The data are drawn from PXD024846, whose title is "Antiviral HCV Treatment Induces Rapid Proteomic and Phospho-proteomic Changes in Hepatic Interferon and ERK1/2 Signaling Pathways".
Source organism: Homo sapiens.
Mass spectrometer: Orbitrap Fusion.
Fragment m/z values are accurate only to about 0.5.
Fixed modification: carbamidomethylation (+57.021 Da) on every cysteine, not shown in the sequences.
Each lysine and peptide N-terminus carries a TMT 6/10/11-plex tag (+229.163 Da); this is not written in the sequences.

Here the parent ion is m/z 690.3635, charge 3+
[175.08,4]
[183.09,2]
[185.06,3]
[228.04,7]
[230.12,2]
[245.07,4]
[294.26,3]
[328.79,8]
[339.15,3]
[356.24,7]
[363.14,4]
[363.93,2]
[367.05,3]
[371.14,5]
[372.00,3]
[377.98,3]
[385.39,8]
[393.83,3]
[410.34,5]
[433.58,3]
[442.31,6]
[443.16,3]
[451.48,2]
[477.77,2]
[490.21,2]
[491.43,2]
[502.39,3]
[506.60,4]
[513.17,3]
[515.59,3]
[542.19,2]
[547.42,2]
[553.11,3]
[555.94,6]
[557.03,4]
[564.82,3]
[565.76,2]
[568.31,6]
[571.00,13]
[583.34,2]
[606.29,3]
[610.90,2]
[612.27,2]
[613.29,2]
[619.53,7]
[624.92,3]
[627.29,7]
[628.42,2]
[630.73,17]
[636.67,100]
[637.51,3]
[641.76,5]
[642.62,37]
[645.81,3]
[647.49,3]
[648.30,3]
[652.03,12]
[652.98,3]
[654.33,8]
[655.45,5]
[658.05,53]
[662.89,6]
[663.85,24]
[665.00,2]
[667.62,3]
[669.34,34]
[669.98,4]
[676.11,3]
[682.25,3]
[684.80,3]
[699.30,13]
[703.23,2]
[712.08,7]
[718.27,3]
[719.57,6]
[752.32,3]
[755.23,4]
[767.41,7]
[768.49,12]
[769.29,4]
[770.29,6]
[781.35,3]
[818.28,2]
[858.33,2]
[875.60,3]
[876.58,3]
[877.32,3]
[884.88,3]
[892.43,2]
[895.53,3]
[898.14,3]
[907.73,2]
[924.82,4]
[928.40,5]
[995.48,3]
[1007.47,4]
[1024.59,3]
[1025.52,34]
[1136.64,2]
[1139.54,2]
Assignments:
* 175.08 = y1 +R
* 647.49 = y5
* 768.49 = b12++
* 328.79 = b5-H3PO4++
* 571.00 = b9-H3PO4++
* 662.89 = b11-H3PO4++
* 719.57 = b12-H3PO4++
* 658.05 = p-H3PO4+++
Plausible peptides:
  GSRGS(ph)LNEQIALVLM(ox)R (70%)
  GS(ph)RGSLNEQIALVLM(ox)R (25%)